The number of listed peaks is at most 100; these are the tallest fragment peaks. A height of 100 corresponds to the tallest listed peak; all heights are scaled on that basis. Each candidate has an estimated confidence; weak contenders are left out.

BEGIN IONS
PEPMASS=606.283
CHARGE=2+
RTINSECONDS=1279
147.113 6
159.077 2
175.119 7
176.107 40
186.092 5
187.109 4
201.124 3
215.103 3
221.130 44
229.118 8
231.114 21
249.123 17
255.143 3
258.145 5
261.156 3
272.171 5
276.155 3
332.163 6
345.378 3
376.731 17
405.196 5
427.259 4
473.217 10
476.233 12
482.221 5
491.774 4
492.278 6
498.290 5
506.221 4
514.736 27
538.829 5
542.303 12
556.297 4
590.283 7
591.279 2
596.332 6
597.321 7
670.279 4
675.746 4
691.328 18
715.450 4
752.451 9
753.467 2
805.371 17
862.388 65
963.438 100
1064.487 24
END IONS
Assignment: FTTGNTNAEEK (prob. 99%)
Calculated monoisotopic mass: 1210.5466 Da
Matched intensity: 64%
Backbone bonds with an ion: 10 of 10
From protein: Pre-mRNA-splicing factor (At3g56720, F4J0R5)
Species: Arabidopsis thaliana
Neutral mass: 1210.551 Da
Residues the ladder does not order: none
Matched peaks:
m/z 147.113: y1
m/z 159.077: int(TG)
m/z 221.130: a2
m/z 231.114: b2-H2O
m/z 249.123: b2
m/z 258.145: y2-H2O
m/z 276.155: y2
m/z 332.163: b3-H2O
m/z 405.196: y3
m/z 473.217: y9-H2O(2+)
m/z 476.233: y4
m/z 482.221: y9(2+)
m/z 590.283: y5
m/z 691.328: y6
m/z 805.371: y7
m/z 862.388: y8
m/z 963.438: y9
m/z 1064.487: y10

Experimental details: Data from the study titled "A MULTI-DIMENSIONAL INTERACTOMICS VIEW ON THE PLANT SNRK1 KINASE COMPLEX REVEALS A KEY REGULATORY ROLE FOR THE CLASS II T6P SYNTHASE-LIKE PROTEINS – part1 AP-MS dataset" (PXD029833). The analysed material came from Arabidopsis thaliana. Cleaved with trypsin.